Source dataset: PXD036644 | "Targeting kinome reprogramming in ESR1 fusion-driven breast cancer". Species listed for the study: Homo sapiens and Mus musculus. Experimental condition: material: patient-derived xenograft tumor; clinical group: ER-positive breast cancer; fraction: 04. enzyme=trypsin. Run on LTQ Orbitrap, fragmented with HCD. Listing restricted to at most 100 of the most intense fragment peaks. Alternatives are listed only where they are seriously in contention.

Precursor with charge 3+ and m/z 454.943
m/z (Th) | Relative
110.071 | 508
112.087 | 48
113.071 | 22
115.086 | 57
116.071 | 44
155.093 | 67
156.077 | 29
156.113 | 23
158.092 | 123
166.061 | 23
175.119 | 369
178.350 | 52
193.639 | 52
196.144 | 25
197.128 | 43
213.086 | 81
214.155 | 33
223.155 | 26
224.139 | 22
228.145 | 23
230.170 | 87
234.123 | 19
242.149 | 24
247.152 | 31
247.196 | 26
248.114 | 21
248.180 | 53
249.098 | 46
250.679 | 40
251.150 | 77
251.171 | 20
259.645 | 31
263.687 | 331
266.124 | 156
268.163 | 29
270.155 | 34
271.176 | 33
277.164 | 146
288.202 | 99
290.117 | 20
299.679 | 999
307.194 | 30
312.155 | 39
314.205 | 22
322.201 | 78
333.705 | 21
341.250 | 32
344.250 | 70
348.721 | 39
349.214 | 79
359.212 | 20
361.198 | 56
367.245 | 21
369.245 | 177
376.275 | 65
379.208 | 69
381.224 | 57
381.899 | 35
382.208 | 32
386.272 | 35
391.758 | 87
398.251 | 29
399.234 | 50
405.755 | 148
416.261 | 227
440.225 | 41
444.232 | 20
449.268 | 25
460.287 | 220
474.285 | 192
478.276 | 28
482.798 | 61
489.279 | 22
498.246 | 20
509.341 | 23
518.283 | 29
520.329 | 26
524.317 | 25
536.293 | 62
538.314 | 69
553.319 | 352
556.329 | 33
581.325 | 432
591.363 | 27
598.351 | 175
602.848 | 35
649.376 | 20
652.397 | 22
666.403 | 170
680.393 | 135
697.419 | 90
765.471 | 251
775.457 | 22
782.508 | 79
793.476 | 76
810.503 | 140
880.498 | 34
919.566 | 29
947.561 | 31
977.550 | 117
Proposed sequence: (tmt)-RPDVLHQLR
Assignment confidence: 99%
Competing matches: nothing close
Modified residues: a TMT 6/10/11-plex tag on the N-terminus; Calculated mass: 1361.8095 Da; Intensity explained: 70%; Cleavages seen: 8 of 8; From protein: Complement factor D (Cfd, P03953); Position in protein: 163-171; Protein's organism: Mus musculus; Precursor neutral mass: 1361.807 Da; Residues the ladder does not order: none
Marked peaks:
110.071,imm. H
112.087,imm. R-NH3
158.092,y1-NH3+
175.119,y1+
193.639,b1++
213.086,int. PD
214.155,int. QL-CO
223.155,int. LH-CO
230.170,tag ion
242.149,int. QL
251.150,int. LH
266.124,int. HQ
271.176,y2-NH3+
277.164,y4++
288.202,y2+
299.679,b3++
312.155,int. PDV
333.705,y5++
349.214,b4++
379.208,int. LHQ
386.272,b1+
398.251,y3-H2O+
399.234,y3-NH3+
405.755,b5++
416.261,y3+
449.268,precursor-NH3+++
474.285,b6++
478.276,int. VLHQ
489.279,y8++
536.293,y4-NH3+
538.314,b7++
553.319,y4+
581.325,b3-NH3+
598.351,b3+
649.376,y5-NH3+
666.403,y5+
680.393,b4-NH3+
697.419,b4+
765.471,y6+
782.508,a5+
793.476,b5-NH3+
810.503,b5+
880.498,y7+
919.566,a6+
947.561,b6+
977.550,y8+